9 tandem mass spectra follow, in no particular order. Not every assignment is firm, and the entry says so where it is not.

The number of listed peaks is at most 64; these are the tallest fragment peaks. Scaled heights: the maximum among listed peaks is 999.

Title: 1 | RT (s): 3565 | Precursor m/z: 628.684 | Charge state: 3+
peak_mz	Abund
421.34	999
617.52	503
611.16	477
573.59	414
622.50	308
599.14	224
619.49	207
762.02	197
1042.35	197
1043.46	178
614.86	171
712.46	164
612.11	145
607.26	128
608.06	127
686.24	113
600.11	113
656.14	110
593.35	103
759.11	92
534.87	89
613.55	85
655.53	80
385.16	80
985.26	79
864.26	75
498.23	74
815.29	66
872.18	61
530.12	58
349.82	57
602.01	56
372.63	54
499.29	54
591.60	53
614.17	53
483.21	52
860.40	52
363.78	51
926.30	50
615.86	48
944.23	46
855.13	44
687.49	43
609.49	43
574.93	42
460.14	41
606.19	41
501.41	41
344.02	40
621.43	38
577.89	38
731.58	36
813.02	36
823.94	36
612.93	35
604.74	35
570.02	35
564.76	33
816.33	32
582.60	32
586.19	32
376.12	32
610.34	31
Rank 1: (+229.16)-RNPEDVQEIIVWR at M+1
Posterior probability: 99%
Could also be: n/a
Monoisotopic mass: 1882.0264 Da
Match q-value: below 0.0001
Identified fragments: {"421.34": "b_5^2+", "460.14": "y_3", "534.87": "b_7^2+", "599.14": "b_8^2+", "622.50": "parent-18^3+", "656.14": "b_9^2+", "686.24": "y_5", "712.46": "b_10^2+", "762.02": "b_11^2+", "815.29": "y_6", "816.33": "y_6 isotope", "1042.35": "y_8"}

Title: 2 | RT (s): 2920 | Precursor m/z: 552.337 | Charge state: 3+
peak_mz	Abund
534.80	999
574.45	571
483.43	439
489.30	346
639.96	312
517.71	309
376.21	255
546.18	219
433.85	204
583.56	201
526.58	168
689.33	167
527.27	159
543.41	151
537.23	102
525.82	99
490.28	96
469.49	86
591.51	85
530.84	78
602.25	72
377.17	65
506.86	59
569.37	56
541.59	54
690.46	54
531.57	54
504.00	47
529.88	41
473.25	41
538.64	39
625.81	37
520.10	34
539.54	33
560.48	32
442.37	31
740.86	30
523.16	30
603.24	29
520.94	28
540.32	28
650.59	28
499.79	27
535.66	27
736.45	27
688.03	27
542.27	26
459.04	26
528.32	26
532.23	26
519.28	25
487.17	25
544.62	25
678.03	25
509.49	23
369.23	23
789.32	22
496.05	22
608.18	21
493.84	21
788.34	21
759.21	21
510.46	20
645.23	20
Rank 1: (+229.16)-QLHEEVSLLK(+229.16) at M+1
Posterior probability: 99%
Could also be: n/a
Monoisotopic mass: 1652.9867 Da
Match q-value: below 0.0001
Identified fragments: {"376.21": "y_1", "377.17": "y_1 isotope", "433.85": "b_5^2+", "483.43": "b_6^2+", "489.30": "y_2", "490.28": "y_2 isotope", "517.71": "b_7-18^2+", "526.58": "b_7^2+", "546.18": "parent-18^3+", "574.45": "b_8-18^2+", "583.56": "b_8^2+ or y_8-18^2+", "639.96": "b_9^2+", "689.33": "y_4", "690.46": "y_4 isotope"}

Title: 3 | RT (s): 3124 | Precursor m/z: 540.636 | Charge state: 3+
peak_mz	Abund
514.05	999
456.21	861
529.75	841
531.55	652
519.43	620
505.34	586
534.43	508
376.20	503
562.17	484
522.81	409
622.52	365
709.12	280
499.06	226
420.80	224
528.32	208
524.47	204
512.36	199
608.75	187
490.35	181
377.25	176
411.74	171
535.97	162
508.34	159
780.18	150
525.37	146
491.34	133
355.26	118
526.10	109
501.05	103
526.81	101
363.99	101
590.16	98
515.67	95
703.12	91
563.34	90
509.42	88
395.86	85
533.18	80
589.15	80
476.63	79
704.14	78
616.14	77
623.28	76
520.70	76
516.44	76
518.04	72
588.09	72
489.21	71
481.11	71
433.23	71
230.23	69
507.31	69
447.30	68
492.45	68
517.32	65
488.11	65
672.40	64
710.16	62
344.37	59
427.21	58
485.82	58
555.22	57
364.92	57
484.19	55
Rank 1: (+229.16)-EH(+57.02)SSLAFWK(+229.16)
Posterior probability: 70%
Could also be: n/a
Identified fragments: {"355.26": "y_3^2+ or b_4-18^2+", "363.99": "b_4^2+", "376.20": "y_1", "377.25": "y_1 isotope", "411.74": "b_5-18^2+", "420.80": "b_5^2+", "456.21": "b_6^2+", "529.75": "b_7^2+", "562.17": "y_2", "563.34": "y_2 isotope", "622.52": "b_8^2+", "709.12": "y_3 or b_4-18", "780.18": "y_4"}

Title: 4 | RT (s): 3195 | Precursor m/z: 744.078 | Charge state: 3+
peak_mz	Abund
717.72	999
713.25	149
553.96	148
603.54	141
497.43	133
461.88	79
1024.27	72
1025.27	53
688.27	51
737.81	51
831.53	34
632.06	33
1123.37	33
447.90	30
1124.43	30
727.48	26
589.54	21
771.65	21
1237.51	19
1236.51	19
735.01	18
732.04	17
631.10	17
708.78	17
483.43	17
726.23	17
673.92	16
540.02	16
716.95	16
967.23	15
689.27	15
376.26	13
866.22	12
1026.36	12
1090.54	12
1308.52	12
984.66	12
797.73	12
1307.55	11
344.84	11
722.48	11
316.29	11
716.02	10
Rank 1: (+229.16)-TAGTQPHALVGTYNTLLSR at M+1
Posterior probability: 99%
Could also be: n/a
Monoisotopic mass: 2228.2116 Da
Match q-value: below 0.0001
Identified fragments: {"461.88": "b_7^2+", "497.43": "b_8^2+", "553.96": "b_9^2+", "603.54": "b_10^2+", "632.06": "b_11^2+", "688.27": "b_5", "689.27": "b_5 isotope", "737.81": "parent-18^3+", "771.65": "y_14^2+", "1024.27": "y_9", "1025.27": "y_9 isotope", "1123.37": "y_10"}

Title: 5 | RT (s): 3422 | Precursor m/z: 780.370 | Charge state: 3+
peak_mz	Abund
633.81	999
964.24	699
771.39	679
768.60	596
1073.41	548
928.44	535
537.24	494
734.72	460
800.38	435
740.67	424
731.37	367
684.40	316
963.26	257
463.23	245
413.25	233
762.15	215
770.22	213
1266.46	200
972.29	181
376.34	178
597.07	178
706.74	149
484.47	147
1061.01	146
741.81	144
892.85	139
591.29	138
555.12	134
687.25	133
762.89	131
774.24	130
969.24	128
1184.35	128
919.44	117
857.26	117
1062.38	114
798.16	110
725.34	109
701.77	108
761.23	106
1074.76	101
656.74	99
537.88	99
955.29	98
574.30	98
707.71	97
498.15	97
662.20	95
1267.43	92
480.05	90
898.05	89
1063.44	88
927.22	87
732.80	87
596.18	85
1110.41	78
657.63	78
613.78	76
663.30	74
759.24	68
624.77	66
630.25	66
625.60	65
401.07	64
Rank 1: (+229.16)-AEEAGIGDTPNQEDQAAGHVT
Posterior probability: 99%
Could also be: n/a
Monoisotopic mass: 2338.0876 Da
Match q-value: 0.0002
Identified fragments: {"413.25": "y_4", "537.24": "b_9^2+ or y_6-18", "555.12": "y_6", "624.77": "y_12-18^2+", "630.25": "b_4", "633.81": "y_12^2+", "684.40": "y_13^2+", "687.25": "b_5", "706.74": "b_12^2+", "770.22": "y_15^2+", "771.39": "b_13^2+", "798.16": "y_8", "800.38": "b_6", "857.26": "b_7", "892.85": "b_15^2+", "919.44": "b_16-18^2+", "927.22": "y_9", "928.44": "b_16^2+", "964.24": "b_17^2+", "972.29": "b_8", "1061.01": "b_19^2+", "1073.41": "b_9", "1110.41": "b_20^2+", "1266.46": "y_12", "1267.43": "y_12 isotope"}

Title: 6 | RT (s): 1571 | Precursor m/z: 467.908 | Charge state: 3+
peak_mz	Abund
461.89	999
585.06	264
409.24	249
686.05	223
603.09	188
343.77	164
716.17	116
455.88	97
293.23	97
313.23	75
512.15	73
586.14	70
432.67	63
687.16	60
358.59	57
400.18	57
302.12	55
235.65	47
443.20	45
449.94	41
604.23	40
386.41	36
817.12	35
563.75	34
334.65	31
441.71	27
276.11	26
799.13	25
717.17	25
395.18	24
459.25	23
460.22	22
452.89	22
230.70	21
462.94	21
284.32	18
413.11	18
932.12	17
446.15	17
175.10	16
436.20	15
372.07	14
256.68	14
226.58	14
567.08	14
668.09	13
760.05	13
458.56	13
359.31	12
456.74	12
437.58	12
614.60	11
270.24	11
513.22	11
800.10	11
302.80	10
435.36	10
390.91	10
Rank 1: (+229.16)-AAAC(+57.02)LTN(+0.98)GHTR
Posterior probability: 90%
Could also be: n/a
Monoisotopic mass: 1400.7033 Da
Identified fragments: {"235.65": "y_4^2+", "276.11": "y_2", "293.23": "y_5^2+", "343.77": "y_6^2+", "358.59": "b_5^2+", "409.24": "b_6^2+", "443.20": "b_3", "461.89": "parent-18^3+", "563.75": "b_9^2+", "585.06": "y_5", "586.14": "y_5 isotope", "603.09": "b_4", "604.23": "b_4 isotope", "686.05": "y_6", "687.16": "y_6 isotope", "716.17": "b_5", "717.17": "b_5 isotope", "799.13": "y_7", "800.10": "y_7 isotope", "817.12": "b_6"}

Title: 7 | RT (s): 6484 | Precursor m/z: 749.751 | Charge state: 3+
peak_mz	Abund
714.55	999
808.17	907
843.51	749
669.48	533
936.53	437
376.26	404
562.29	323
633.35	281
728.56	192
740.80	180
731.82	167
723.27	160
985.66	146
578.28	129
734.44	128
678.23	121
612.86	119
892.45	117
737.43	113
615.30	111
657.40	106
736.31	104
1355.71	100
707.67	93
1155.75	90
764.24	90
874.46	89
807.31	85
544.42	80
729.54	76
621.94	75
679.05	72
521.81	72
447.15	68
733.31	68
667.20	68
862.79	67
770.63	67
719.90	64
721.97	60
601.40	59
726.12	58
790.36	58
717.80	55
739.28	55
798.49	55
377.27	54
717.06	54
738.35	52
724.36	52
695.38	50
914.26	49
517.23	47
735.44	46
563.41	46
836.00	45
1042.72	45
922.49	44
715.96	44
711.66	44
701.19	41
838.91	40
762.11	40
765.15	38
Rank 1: (+229.16)-QTDVLQQLSIQMAN(+0.98)AK(+229.16)
Posterior probability: 98%
Could also be: n/a
Monoisotopic mass: 2246.2346 Da
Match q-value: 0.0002
Identified fragments: {"376.26": "y_1", "377.27": "y_1 isotope", "562.29": "y_3", "563.41": "y_3 isotope", "578.28": "b_8^2+", "612.86": "b_9-18^2+", "615.30": "y_4-18", "621.94": "b_9^2+", "633.35": "y_4", "669.48": "b_10-18^2+", "678.23": "b_10^2+", "731.82": "y_11^2+", "808.17": "b_12^2+", "843.51": "b_13^2+", "874.46": "y_6-18", "892.45": "y_6", "936.53": "b_15^2+", "1155.75": "b_8", "1355.71": "b_10"}

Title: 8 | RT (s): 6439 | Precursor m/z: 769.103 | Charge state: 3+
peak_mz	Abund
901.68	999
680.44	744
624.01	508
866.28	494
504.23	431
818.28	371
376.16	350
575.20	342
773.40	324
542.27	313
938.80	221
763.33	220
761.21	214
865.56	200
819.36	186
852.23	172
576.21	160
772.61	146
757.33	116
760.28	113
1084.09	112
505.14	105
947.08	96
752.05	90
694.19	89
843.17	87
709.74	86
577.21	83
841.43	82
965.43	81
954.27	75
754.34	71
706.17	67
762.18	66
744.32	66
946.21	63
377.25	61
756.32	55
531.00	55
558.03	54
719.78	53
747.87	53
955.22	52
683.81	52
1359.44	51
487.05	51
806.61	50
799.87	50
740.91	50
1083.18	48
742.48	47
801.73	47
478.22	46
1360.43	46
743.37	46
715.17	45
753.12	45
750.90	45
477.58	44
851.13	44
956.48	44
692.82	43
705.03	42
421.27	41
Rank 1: (+229.16)-PSAATLALEYLQGWAQK(+229.16)
Posterior probability: 99%
Could also be: n/a
Monoisotopic mass: 2304.2884 Da
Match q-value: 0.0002
Identified fragments: {"376.16": "y_1", "377.25": "y_1 isotope", "477.58": "b_8^2+", "504.23": "y_2", "505.14": "y_2 isotope", "542.27": "b_9^2+", "575.20": "y_3", "576.21": "y_3 isotope", "624.01": "b_10^2+", "680.44": "b_11^2+", "761.21": "y_4", "762.18": "y_4 isotope", "763.33": "parent-18^3+", "773.40": "b_13^2+", "818.28": "y_5", "819.36": "y_5 isotope", "841.43": "b_7", "866.28": "b_14^2+", "901.68": "b_15^2+", "954.27": "b_8", "955.22": "b_8 isotope", "956.48": "b_16-18^2+", "965.43": "b_16^2+"}

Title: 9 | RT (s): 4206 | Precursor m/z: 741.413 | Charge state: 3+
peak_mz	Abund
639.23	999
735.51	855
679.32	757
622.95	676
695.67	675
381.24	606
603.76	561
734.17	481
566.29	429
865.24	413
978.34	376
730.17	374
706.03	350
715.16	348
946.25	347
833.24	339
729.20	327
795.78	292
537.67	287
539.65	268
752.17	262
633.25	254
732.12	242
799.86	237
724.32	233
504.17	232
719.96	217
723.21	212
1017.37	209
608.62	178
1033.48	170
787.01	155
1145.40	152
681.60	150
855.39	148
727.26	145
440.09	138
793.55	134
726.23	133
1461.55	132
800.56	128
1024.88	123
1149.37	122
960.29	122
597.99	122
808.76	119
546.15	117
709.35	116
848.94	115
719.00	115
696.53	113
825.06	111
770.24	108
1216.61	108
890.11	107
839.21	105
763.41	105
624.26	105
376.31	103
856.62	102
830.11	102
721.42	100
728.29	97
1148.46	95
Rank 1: (+229.16)-RLFN(+0.98)GQQGIIIQNFSTR
Posterior probability: 98%
Could also be: n/a
Monoisotopic mass: 2221.2170 Da
Identified fragments: {"381.24": "b_4^2+", "546.15": "y_9^2+", "566.29": "b_8^2+", "622.95": "b_9^2+", "624.26": "y_5", "639.23": "y_11^2+", "679.32": "b_10^2+", "735.51": "parent-18^3+", "752.17": "y_6", "799.86": "b_12^2+", "865.24": "y_7", "946.25": "b_6", "978.34": "y_8", "1024.88": "b_16^2+", "1148.46": "y_10", "1461.55": "y_13"}

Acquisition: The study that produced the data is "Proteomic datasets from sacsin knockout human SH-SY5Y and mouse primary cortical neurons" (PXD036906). Biological source: Mus musculus. The digestion used trypsin. Which fragmentation method? CID. MS2 resolution: low (0.5 m/z tolerance).